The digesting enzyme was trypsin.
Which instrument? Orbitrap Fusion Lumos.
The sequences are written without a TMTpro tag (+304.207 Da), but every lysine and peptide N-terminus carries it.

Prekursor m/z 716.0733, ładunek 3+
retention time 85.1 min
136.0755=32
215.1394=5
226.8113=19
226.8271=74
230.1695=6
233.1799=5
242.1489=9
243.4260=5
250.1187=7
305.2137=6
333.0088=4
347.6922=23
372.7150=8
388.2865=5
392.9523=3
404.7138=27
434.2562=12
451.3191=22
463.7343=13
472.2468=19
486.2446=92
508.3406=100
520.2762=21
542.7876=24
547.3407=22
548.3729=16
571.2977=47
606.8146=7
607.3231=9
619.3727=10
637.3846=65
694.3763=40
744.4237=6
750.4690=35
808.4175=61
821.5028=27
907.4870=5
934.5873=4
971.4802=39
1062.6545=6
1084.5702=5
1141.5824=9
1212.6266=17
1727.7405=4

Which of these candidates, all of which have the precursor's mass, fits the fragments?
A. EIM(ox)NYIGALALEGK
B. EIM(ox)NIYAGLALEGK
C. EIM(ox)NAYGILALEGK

A.

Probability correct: 99%
Peak identities:
136.0755,imm(Y)
242.1489,internal IGA
305.2137,tag ion
434.2562,b(1)
451.3191,y(1)
508.3406,y(2)
547.3407,b(2)
619.3727,y(3)-H2O
637.3846,y(3)
694.3763,b(3)
744.4237,b(4)-CH4SO
750.4690,y(4)
808.4175,b(4)
821.5028,y(5)
907.4870,b(5)-CH4SO
934.5873,y(6)
971.4802,b(5)
1062.6545,y(8)
1084.5702,b(6)
1141.5824,b(7)
1212.6266,b(8)